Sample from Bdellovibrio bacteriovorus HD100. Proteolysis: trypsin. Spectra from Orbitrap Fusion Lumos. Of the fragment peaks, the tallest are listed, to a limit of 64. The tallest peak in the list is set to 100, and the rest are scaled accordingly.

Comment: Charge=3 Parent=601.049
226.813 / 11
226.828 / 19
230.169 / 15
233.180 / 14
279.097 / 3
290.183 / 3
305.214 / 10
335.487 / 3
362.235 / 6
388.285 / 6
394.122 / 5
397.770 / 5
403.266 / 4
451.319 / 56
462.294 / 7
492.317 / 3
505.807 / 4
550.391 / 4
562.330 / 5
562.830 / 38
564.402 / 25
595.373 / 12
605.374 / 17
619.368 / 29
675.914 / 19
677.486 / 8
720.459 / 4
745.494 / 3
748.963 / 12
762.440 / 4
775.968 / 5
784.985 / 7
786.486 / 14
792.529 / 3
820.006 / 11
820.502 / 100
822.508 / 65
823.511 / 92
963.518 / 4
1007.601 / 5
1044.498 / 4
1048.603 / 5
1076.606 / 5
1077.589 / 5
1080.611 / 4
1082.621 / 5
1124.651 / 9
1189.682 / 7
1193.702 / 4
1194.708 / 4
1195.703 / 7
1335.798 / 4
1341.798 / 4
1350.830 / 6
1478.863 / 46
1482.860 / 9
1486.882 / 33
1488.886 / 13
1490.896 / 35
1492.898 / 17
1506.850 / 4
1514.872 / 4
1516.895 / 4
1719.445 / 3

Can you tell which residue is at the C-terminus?
That is lysine (K).

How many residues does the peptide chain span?
The peptide is 8 residues long.

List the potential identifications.
[TMTpro]-GK[TMTpro]ESNIIK[TMTpro] (prob. 0.99)

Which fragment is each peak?
y1 at 451.319, y2 at 564.402, y3 at 677.486, y6 at 1007.601, y7^2+ at 720.459, b1 at 362.235, b2^2+ at 397.770, b3^2+ at 462.294, b4^2+ at 505.807, b5 at 1124.651, b5^2+ at 562.830, b6^2+ at 619.368, b7 at 1350.830, b7^2+ at 675.914, parent-NH3^3+ at 595.373, cleaved tag at 305.214

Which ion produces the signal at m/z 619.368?
The signal at m/z 619.368 is annotated b6^2+: the first 6 residues (GKESNI), charge 2+.

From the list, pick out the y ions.
y1, y2, y3, y6 and y7.